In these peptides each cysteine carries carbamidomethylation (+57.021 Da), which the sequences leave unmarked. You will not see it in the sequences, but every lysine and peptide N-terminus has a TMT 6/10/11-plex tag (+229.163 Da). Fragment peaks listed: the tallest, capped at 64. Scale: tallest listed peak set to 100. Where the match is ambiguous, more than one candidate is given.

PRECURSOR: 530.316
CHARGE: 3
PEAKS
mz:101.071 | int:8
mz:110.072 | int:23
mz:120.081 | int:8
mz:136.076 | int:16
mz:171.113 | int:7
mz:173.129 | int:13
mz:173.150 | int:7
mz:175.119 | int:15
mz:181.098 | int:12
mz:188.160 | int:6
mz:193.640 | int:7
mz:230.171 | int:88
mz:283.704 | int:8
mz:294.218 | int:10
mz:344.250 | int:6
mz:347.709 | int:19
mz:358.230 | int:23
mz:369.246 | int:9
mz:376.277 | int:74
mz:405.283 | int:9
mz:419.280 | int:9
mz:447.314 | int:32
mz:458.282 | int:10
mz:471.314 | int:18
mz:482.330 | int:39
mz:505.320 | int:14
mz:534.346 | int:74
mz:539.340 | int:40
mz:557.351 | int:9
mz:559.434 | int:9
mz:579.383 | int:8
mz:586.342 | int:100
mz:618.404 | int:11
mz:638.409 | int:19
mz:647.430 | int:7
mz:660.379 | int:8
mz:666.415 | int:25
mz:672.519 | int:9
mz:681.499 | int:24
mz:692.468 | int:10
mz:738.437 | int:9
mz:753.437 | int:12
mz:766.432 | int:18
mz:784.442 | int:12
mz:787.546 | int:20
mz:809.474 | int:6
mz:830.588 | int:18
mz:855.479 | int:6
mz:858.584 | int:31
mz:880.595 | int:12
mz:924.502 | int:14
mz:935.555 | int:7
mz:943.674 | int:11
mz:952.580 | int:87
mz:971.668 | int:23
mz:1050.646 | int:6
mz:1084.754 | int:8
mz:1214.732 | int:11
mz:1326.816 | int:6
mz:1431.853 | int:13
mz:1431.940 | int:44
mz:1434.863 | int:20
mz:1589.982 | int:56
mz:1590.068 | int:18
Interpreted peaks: 376.277 [y1+ +K], 447.314 [y2+ +A], 534.346 [y3+ +S], 647.430 [y4+ +I], 358.230 [b1+ +Q], 471.314 [b2+ +L], 586.342 [b3+ +D], 784.442 [b5+ +PT], 855.479 [b6+ +A], 766.432 [b5-H2O+], 924.502 [b7-H2O+], 101.071 [imm Q], 230.171 [intact tag]
Top hit: QLDPTASISAK
Certainty: 0.99
Modifications: only the fixed ones | Chemical formula: C64[13C]8H123N15[15N]2O22 | Monoisotopic mass: 1587.9238 Da | Intensity explained: 36% | Backbone bonds with an ion: 9 of 10 | From protein: Non-selective voltage-gated ion channel VDAC2 (VDAC2, P45880) | Position in protein: 237-247 | Precursor neutral mass: 1587.926 Da | Specificity: one end was not made by the enzyme

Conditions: Source organism: Homo sapiens. Sample conditions: strain: iPSC line with NKX2-1 GFP and SFTPC tdTomato reporters; material: iPSC-derived alveolar epithelial type 2 cells; genotype: doxycycline-inducible KRAS G12D in AAVS1; extract: whole proteome; tmt mix: doxycycline vs vehicle. For digestion, trypsin was used. Data acquired on Q Exactive HF-X. Multiply charged fragments may be listed at their singly charged m/z, since the data were charge-deconvoluted.